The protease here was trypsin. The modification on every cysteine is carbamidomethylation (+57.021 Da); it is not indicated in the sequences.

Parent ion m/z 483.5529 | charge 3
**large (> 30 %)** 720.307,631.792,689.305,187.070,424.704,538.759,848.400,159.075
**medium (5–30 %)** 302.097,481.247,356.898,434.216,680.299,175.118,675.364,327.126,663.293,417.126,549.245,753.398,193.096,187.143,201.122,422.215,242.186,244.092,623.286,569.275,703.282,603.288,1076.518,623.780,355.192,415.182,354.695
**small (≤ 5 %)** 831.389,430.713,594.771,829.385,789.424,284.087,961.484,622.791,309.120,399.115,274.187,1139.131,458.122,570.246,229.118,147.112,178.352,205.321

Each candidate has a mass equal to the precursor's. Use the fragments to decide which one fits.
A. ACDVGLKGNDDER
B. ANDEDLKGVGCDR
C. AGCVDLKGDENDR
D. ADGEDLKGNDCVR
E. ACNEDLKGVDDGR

D (ADGEDLKGNDCVR).

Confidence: very high
Fragment matches:
159.075,a2
175.118,y1
187.070,b2
201.122,int(DL-CO)
229.118,int(DL)
242.186,int(LK)
244.092,b3
274.187,y2
284.087,int(DGE-H2O)
302.097,int(DGE)
415.182,int(GEDL)
417.126,int(DGED)
424.704,y7++
434.216,y3
481.247,y8++
538.759,y9++
549.245,y4
594.771,y10-NH3++
603.288,y10++
622.791,y11-H2O++
623.286,y11-NH3++
631.792,y11++
663.293,y5
680.299,y12-H2O++
689.305,y12++
703.282,y6-NH3
720.307,y6
848.400,y7
961.484,y8
1076.518,y9